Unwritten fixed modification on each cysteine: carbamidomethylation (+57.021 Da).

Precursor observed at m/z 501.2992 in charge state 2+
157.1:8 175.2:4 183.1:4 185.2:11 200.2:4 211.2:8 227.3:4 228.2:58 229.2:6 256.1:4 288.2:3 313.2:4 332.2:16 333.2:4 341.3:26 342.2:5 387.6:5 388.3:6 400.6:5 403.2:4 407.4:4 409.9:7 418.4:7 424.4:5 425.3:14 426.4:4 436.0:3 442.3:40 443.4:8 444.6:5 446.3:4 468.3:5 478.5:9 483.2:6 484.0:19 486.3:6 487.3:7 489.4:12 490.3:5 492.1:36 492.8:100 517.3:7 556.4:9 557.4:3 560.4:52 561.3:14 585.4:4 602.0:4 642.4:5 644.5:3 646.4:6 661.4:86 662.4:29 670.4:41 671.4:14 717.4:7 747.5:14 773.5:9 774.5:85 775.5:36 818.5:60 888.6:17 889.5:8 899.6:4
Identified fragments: 388.3 y_4, 489.4 y_5 +T, 560.4 y_6 +A, 661.4 y_7 +T, 774.5 y_8 +I, 888.6 y_9 +N, 228.2 b_2 +IN, 341.3 b_3 +I, 442.3 b_4 +T, 644.5 y_7-NH3, 211.2 b_2-NH3, 424.4 b_4-H2O, 425.3 b_4-NH3, 313.2 a_3, 492.1 prec-H2O^2, 426.4 b_4-NH3 isotope, 443.4 b_4 isotope, 490.3 y_5 isotope, 561.3 y_6 isotope, 662.4 y_7 isotope, 775.5 y_8 isotope, 889.5 y_9 isotope
Proposed peptide: INITATAVAK
Probability correct: 99%
Mods: none | Chemical formula: C44H80N12O14 | Precursor error: -7.8 ppm | Explained intensity: 55% | Bond coverage: 6 of 9 | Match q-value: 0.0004 | Organism: Chlamydomonas reinhardtii | Precursor neutral mass: 1000.584 Da | Order not shown by the fragments: A7-K10

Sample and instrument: This sample is of Chlamydomonas reinhardtii origin. Sample conditions: run type: fraction series; strain: UTEX 2337 (cell wall-less); material: whole cells; extract: nuclear extract (CelLytic PN kit); method: size exclusion fractionation (BioSep-SEC-s4000), Orbitrap Fusion; fraction: 34. Digestion was done with trypsin. MS2 resolution: low (0.5 m/z tolerance).